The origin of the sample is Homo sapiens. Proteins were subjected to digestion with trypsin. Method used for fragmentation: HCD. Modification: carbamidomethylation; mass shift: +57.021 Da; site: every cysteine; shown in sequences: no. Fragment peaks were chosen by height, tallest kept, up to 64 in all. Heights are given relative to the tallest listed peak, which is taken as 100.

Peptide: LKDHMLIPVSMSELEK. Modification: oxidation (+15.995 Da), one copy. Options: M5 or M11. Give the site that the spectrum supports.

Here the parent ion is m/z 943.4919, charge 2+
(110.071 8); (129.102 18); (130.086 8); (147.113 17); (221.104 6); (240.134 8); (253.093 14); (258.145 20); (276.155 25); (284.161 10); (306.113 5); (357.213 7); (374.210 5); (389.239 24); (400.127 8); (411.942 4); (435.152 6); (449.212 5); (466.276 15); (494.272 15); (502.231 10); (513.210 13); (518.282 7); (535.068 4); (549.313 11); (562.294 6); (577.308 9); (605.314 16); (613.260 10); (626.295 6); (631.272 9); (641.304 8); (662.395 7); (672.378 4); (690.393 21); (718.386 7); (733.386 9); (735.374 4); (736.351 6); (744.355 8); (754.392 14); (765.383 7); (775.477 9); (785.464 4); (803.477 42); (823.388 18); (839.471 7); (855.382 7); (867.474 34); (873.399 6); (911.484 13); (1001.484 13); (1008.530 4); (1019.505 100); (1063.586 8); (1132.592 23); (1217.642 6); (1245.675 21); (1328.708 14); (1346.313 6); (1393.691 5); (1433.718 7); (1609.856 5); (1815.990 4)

A modification at M5 accounts for b7 at 867.474, y9 at 1019.505 and y10 at 1132.592, whereas one at M11 does not. The location is M5: LKDHM[Oxidation]LIPVSMSELEK.

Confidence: 0.99
Fragment annotation:
147.113,y1 +K
276.155,y2 +E
389.239,y3 +L
518.282,y4 +E
605.314,y5 +S
736.351,y6 +M
823.388,y7 +S
1019.505,y9 +PV
1132.592,y10 +I
1245.675,y11 +L
765.383,y13++ +HM[Oxidation]
357.213,b3 +LKD
494.272,b4 +H
641.304,b5 +M[Oxidation]
754.392,b6 +L
867.474,b7 +I
129.102,y1-H2O
130.086,y1-NH3
258.145,y2-H2O
1328.708,y12-CH4SO
733.386,y13-CH4SO++
577.308,b5-CH4SO
690.393,b6-CH4SO
803.477,b7-CH4SO
466.276,a4
253.093,DH internal
284.161,PVS internal
306.113,SMS internal
374.210,M[Oxidation]LI internal
400.127,DHM[Oxidation] internal
435.152,SMSE internal
502.231,PVSMS internal
513.210,DHM[Oxidation]L internal
631.272,PVSMSE internal
110.071,immonium H